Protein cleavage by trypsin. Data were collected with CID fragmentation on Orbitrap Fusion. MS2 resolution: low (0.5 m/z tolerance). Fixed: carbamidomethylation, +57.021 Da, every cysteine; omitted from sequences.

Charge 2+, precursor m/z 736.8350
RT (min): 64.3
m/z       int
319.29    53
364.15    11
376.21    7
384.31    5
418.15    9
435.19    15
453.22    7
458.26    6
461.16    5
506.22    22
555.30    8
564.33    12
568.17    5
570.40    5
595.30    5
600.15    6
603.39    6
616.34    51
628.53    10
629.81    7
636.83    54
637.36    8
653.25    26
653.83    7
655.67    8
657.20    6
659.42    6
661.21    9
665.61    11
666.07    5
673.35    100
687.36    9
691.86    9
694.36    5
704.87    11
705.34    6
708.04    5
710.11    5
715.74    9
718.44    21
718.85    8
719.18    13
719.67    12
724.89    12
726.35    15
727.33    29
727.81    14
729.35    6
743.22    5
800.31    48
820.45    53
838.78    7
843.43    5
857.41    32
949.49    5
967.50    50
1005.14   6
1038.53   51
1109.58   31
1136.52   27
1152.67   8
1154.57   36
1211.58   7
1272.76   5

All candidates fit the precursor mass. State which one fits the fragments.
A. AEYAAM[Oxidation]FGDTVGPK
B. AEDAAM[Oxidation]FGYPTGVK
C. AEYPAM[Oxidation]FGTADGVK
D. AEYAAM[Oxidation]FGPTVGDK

AEYAAM[Oxidation]FGPTVGDK, listed as D. The b and y ion matches total 15 for A, 4 for B, 7 for C and 19 for D.

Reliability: 99%
Ions assigned: y3 at 319.29; b3 at 364.15; y4 at 418.15; b4 at 435.19; b5 at 506.22; y11++ at 555.30; y6 at 616.34; y12++ at 636.83; b6 at 653.25; y7 at 673.35; prec-H2O++ at 727.81; b7 at 800.31; y8 at 820.45; b8 at 857.41; y9-H2O at 949.49; y9 at 967.50; y10 at 1038.53; y11 at 1109.58; b11-H2O at 1136.52; b11 at 1154.57; b12 at 1211.58; y12 at 1272.76